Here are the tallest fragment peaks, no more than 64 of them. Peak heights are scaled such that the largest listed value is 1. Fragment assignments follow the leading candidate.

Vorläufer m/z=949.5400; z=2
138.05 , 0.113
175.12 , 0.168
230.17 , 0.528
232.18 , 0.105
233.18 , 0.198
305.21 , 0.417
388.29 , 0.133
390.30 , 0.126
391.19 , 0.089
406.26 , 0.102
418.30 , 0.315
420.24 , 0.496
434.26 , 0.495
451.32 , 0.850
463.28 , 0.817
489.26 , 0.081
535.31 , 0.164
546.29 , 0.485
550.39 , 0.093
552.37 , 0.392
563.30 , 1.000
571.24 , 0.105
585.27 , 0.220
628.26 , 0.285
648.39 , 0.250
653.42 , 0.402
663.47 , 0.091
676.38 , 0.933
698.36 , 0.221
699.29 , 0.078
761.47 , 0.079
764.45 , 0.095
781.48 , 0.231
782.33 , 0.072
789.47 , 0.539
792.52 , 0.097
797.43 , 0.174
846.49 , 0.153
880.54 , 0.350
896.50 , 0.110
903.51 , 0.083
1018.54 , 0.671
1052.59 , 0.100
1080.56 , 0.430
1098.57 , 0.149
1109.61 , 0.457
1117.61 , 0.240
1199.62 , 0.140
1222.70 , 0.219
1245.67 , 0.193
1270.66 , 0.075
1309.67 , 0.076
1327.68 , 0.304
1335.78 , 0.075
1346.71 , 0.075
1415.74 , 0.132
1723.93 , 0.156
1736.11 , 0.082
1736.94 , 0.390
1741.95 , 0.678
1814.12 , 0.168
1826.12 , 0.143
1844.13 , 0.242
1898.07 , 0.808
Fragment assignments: 305.21 is tag ion, 406.26 is a1, 434.26 is b1, 451.32 is y1, 535.31 is a2, 552.37 is y2, 563.30 is b2, 648.39 is a3, 653.42 is y3, 676.38 is b3, 761.47 is a4, 764.45 is y4-17, 781.48 is y4, 789.47 is b4, 846.49 is b5, 880.54 is y5, 903.51 is b6, 1018.54 is b7, 1052.59 is y7, 1109.61 is y8, 1117.61 is b8, 1222.70 is y9, 1245.67 is b9, 1335.78 is y10, 1346.71 is b10, 1898.07 is p
Peptide call: (+304.21)-EEIIGGDVQTTK(+304.21), 99%
Chemical formula: C70[13C]14H142N16[15N]4O28 | Theoretical neutral mass: 1897.0654 Da | Bond coverage: 11 of 11 | Protein match: Xin actin-binding repeat-containing protein 2 (XIRP2, A4UGR9) | Organism: Homo sapiens | Order not shown by the fragments: none

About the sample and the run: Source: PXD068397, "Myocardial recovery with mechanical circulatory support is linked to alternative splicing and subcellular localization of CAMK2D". Material from Homo sapiens was analysed. Proteolysis was carried out with trypsin. Analysis was carried out on Q Exactive HF-X. Processing: isotope clusters collapsed and converted to charge 1; other peaks left as measured.